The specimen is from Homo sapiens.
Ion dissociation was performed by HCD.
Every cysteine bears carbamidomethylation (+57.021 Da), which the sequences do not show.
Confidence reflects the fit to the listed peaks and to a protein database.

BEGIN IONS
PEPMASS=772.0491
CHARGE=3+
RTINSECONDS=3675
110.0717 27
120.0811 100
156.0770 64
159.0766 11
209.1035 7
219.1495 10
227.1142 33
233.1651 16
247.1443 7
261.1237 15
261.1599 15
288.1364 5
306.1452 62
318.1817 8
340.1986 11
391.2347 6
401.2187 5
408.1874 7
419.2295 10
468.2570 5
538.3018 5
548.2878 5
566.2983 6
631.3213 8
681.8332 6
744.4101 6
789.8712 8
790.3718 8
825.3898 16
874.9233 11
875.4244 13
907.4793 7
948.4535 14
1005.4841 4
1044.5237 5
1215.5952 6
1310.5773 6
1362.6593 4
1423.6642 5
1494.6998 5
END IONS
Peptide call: TGFLFVASEFGNHYLYQIAH (0.99)
Formula: C111H152N26O29 | Monoisotopic mass: 2313.1219 Da | Error: +1.6 ppm | Bond coverage: 15 of 19 | From protein: Splicing factor 3B subunit 3 (SF3B3, Q15393) | Neutral mass: 2313.125 Da
Interpreted peaks: 156.0770 y1 | 227.1142 y2 | 340.1986 y3 | 468.2570 y4 | 631.3213 y5 | 744.4101 y6 | 1044.5237 y8 | 1215.5952 y10 | 1362.6593 y11 | 681.8332 y11++ | 789.8712 y13++ | 825.3898 y14++ | 874.9233 y15++ | 948.4535 y16++ | 159.0766 b2 | 306.1452 b3 | 419.2295 b4 | 566.2983 b5 | 209.1035 y2-H2O | 288.1364 b3-H2O | 401.2187 b4-H2O | 548.2878 b5-H2O | 391.2347 a4 | 538.3018 a5 | 219.1495 int(FV-CO) | 233.1651 int(FL-CO) | 247.1443 int(FV) | 261.1599 int(FL) | 318.1817 int(GFL) | 110.0717 imm H | 120.0811 imm F | 790.3718 y13++ 13C | 875.4244 y15++ 13C